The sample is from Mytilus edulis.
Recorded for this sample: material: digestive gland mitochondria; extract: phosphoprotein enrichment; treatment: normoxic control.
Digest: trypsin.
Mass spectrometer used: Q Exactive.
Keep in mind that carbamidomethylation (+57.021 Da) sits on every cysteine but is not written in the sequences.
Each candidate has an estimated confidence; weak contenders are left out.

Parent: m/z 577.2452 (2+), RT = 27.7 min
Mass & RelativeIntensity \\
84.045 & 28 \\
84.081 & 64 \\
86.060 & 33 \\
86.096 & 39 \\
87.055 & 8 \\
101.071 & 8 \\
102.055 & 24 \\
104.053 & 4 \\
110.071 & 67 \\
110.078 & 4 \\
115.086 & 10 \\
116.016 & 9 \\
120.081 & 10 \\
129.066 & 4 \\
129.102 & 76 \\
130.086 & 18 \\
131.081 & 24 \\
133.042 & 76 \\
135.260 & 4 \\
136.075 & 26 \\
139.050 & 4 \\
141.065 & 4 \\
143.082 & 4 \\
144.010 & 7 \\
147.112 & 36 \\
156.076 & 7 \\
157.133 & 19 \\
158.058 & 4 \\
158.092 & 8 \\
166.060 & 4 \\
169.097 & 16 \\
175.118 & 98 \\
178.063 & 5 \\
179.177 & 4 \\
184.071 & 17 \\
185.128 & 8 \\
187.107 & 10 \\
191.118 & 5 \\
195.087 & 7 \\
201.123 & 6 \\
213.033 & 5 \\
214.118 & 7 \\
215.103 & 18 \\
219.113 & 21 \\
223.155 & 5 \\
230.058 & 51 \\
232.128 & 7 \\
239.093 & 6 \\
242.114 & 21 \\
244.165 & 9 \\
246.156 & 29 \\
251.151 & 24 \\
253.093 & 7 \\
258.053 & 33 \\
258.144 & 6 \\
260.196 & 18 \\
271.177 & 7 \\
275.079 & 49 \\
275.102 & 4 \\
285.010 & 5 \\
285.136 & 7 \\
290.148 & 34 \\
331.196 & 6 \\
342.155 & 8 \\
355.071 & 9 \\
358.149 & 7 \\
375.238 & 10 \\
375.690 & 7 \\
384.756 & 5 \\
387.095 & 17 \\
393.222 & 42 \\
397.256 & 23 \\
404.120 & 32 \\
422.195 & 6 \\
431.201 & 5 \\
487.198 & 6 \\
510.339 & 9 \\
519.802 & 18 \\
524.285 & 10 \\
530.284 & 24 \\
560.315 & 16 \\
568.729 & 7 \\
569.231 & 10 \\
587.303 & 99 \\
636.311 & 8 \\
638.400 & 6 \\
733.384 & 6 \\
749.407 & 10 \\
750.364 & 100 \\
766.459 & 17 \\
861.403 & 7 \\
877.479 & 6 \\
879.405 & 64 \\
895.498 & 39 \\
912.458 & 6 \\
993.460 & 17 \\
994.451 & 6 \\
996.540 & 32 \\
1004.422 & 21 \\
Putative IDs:
1. CNEYGHFAR [99%]
PTMs: only the fixed ones | Monoisotopic mass: 1152.4771 Da | Matched intensity: 49% | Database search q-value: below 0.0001 | Measured neutral mass: 1152.476 Da | Order not fixed by the main ion series: none
Ions assigned: 84.045 immonium E-18 | 87.055 immonium N | 102.055 immonium E | 110.071 immonium H | 120.081 immonium F | 133.042 a1 | 136.075 immonium Y | 158.092 y1-17 | 175.118 y1 | 191.118 int(FA-28) | 195.087 int(GH) | 219.113 int(FA) | 246.156 y2 | 258.053 b2-17 | 275.079 b2 | 285.136 int(HF) | 342.155 int(GHF) | 358.149 int(YGH) | 375.690 y6^2+ | 387.095 b3-17 | 393.222 y3 | 404.120 b3 | 431.201 y7-18^2+ | 530.284 y4 | 568.729 parent-17^2+ | 587.303 y5 | 750.364 y6 | 861.403 y7-18 | 879.405 y7 | 993.460 y8